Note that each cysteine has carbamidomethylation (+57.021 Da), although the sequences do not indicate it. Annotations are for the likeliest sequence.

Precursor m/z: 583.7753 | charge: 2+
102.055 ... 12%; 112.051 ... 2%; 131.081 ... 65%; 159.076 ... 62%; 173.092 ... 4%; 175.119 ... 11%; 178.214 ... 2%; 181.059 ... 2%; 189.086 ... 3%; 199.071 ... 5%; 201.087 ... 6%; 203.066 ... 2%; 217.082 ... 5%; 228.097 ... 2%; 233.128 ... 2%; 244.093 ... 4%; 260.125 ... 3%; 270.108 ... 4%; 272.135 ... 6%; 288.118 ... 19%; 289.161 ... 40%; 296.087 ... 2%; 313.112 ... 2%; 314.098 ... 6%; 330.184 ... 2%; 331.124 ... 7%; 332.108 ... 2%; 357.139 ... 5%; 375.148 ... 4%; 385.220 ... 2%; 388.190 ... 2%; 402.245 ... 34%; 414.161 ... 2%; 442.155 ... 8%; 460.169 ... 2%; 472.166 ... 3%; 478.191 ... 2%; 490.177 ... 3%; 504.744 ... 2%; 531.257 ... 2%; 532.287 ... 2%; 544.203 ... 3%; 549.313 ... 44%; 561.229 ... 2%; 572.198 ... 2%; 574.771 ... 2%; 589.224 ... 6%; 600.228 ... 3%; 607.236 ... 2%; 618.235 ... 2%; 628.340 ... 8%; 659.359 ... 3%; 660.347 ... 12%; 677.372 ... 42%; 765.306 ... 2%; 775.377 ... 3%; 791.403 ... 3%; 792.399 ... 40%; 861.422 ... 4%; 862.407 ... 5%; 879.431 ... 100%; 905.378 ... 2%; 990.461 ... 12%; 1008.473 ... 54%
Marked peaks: 102.06 [immonium E]; 131.08 [a2+]; 159.08 [b2+]; 173.09 [internal AE-CO]; 175.12 [y1+]; 189.09 [internal ES-CO]; 199.07 [internal ES-H2O]; 201.09 [internal AE]; 203.07 [internal SD]; 217.08 [internal ES]; 244.09 [internal DQ]; 260.13 [a3+]; 270.11 [b3-H2O+]; 272.14 [y2-NH3+]; 288.12 [b3+]; 289.16 [y2+]; 313.11 [internal SDQ-H2O]; 314.10 [internal ESD-H2O]; 331.12 [internal SDQ]; 332.11 [internal ESD]; 357.14 [b4-H2O+]; 375.15 [b4+]; 385.22 [y3-NH3+]; 388.19 [y6-NH3++]; 402.25 [y3+]; 460.17 [internal ESDQ]; 472.17 [b5-H2O+]; 478.19 [internal SDQF]; 490.18 [b5+]; 504.74 [y8++]; 531.26 [y9-H2O++]; 532.29 [y4-NH3+]; 549.31 [y4+]; 574.77 [p-H2O++]; 600.23 [b6-H2O+]; 618.24 [b6+]; 660.35 [y5-NH3+]; 677.37 [y5+]; 765.31 [b7+]; 775.38 [y6-NH3+]; 792.40 [y6+]; 861.42 [y7-H2O+]; 862.41 [y7-NH3+]; 879.43 [y7+]; 990.46 [y8-H2O+]; 1008.47 [y8+]
Possible sequences:
- SAESDQFINR: near certain
Elemental formula: C48H75N15O19
Error: -0.3 ppm
Backbone bonds with an ion: 8 of 9
Order not fixed by the main ion series: S1-A2

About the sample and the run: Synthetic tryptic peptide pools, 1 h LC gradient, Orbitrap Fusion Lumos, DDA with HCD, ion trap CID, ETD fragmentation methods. MS/MS fragmentation: HCD. Origin: chemical peptide synthesis.